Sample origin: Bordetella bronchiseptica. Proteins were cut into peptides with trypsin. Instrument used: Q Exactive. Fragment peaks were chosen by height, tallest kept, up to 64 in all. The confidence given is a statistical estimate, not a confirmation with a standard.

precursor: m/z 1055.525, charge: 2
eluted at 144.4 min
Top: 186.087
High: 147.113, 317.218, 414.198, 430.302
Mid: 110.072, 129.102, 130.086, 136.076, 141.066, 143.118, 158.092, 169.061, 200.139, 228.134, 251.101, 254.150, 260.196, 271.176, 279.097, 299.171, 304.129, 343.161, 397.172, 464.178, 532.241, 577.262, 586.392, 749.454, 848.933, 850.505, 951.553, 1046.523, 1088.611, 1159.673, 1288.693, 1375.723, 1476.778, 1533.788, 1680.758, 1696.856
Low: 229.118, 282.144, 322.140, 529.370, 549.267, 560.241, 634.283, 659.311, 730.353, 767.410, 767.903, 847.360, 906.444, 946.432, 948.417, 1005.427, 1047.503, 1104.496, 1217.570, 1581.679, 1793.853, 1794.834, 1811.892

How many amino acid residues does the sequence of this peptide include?
Length: 20 residues.

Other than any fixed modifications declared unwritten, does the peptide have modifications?
Negative.

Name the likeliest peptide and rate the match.
ANIDYGTSEAHTTYGVIGIK (99%)

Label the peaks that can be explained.
imm(H) (110.072) | y1-H2O+ (129.102) | y1-NH3+ (130.086) | imm(Y) (136.076) | y1+ (147.113) | a2+ (158.092) | b2-NH3+ (169.061) | b2+ (186.087) | int. NI-CO (200.139) | int. NI (228.134) | int. ID (229.118) | int. DY-CO (251.101) | y2+ (260.196) | a3+ (271.176) | int. DY (279.097) | b3-NH3+ (282.144) | b3+ (299.171) | int. YGT-H2O (304.129) | y3+ (317.218) | int. YGT (322.140) | int. NID (343.161) | b4-NH3+ (397.172) | b4+ (414.198) | y4+ (430.302) | y5+ (529.370) | a5+ (549.267) | b5-NH3+ (560.241) | b5+ (577.262) | y6+ (586.392) | b6+ (634.283) | y7+ (749.454) | y16++ (848.933) | y8+ (850.505) | y17++ (906.444) | y9+ (951.553) | b10-NH3+ (1005.427) | precursor-H2O++ (1046.523) | y10+ (1088.611) | y12+ (1288.693) | y13+ (1375.723) | y14+ (1476.778) | y15+ (1533.788) | b15+ (1581.679) | b16+ (1680.758) | y16+ (1696.856) | b17+ (1793.853) | y17+ (1811.892)

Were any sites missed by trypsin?
No site was missed.